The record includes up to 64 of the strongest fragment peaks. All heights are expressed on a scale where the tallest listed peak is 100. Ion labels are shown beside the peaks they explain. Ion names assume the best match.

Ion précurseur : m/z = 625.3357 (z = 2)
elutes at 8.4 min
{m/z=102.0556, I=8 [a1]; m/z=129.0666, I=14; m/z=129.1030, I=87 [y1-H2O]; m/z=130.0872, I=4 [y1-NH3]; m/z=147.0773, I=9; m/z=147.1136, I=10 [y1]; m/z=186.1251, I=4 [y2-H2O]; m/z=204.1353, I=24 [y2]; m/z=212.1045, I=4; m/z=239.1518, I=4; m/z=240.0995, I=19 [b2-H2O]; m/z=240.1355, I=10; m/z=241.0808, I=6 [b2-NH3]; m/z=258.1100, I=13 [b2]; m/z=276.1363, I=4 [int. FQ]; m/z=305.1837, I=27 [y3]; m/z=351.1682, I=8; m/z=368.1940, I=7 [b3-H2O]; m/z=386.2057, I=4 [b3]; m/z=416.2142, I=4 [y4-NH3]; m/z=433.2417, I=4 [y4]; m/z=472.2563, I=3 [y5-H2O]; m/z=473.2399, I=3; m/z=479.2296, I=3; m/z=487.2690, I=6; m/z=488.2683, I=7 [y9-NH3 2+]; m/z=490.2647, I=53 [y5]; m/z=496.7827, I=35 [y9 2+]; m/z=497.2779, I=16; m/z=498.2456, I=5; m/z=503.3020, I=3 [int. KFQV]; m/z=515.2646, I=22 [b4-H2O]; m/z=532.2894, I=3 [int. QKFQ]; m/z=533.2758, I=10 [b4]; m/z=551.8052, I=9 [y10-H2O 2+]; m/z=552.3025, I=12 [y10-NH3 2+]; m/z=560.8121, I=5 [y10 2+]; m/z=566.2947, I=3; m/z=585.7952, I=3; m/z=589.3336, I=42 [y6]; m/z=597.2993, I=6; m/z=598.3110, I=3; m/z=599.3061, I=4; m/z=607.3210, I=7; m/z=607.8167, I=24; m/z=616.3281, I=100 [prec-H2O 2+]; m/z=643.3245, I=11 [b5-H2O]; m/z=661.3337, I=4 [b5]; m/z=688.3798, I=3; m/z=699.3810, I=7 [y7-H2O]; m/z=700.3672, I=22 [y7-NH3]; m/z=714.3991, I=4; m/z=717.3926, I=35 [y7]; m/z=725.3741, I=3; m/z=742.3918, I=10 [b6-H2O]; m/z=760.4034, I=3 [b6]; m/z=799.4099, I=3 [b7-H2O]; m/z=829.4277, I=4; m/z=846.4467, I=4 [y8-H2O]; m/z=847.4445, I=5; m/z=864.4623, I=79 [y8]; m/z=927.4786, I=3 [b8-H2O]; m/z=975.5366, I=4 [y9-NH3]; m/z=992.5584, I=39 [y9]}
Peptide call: EQKFQVGQTGK
Match probability: 99%
Error: +8.5 ppm | Explained intensity: 83% | Backbone bonds with an ion: 10 of 10 | Protein match: Electron transfer flavoprotein subunit alpha (DEACI_0460, A0A8S0WVS4) | Protein positions: 251-261 | Residues the ladder does not order: none

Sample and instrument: organism=Acididesulfobacillus acetoxydans. Digested with trypsin. MS/MS on Orbitrap Exploris 480, fragmentation by HCD.